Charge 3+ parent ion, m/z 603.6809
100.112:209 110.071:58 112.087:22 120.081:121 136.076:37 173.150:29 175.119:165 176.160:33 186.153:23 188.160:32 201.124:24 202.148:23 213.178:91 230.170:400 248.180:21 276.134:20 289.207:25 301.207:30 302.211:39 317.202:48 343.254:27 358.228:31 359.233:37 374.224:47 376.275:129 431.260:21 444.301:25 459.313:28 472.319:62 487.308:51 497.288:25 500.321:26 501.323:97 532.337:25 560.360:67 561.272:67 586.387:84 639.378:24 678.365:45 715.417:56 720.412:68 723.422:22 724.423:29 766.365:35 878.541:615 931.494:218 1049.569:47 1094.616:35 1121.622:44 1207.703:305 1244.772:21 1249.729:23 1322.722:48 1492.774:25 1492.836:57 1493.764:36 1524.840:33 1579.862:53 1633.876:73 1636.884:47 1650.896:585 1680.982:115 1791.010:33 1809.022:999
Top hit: (tmt)-SGIDITDFQAK(tmt)R
Chance of being right: 99%
Chemical formula: C74[13C]8H135N19[15N]2O24; Precursor error: +0.6 ppm; Cleavages seen: 9 of 11; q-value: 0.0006; Protein match: Nuclear pore complex protein Nup153 (NUP153, P49790); Protein positions: 343-354; Species: Homo sapiens; Stretches of unproven order: F8-Q9, A10-K11
Assignments:
100.112 209 ?
110.071 58 ?
112.087 22 R-NH3 immonium
120.081 121 F immonium
136.076 37 ?
173.150 29 ?
175.119 165 y1
176.160 33 ?
186.153 23 ?
188.160 32 ?
201.124 24 ?
202.148 23 ?
213.178 91 ?
230.170 400 tag ion
248.180 21 ?
276.134 20 ?
289.207 25 a1
301.207 30 ?
302.211 39 y3++
317.202 48 b1
343.254 27 ?
358.228 31 ?
359.233 37 ?
374.224 47 b2
376.275 129 ?
431.260 21 y5-NH3++
444.301 25 ?
459.313 28 a3
472.319 62 ?
487.308 51 b3
497.288 25 y6++
500.321 26 ?
501.323 97 ?
532.337 25 ?
560.360 67 ?
561.272 67 ?
586.387 84 y3-NH3
639.378 24 ?
678.365 45 ?
715.417 56 b5
720.412 68 ?
723.422 22 ?
724.423 29 ?
766.365 35 ?
878.541 615 y5
931.494 218 b7
1049.569 47 ?
1094.616 35 y7
1121.622 44 ?
1207.703 305 y8
1244.772 21 ?
1249.729 23 ?
1322.722 48 y9
1492.774 25 ?
1492.836 57 y11
1493.764 36 ?
1524.840 33 ?
1579.862 53 ?
1633.876 73 ?
1636.884 47 ?
1650.896 585 ?
1680.982 115 ?
1791.010 33 ?
1809.022 999 parent

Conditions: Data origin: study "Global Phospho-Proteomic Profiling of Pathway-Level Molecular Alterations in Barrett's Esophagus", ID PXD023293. Sample: Homo sapiens. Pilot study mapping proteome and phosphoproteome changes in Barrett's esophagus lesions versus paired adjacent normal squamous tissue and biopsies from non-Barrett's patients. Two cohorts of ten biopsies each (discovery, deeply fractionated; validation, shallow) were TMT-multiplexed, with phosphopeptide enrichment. Sample conditions: material: esophageal biopsy; multiplexed: Barrett's esophagus, paired adjacent normal and non-Barrett's control biopsies. Enzyme used for proteolysis: trypsin. Instrument of acquisition: Q Exactive HF-X. The software merged each recognised isotope cluster into one peak at charge 1.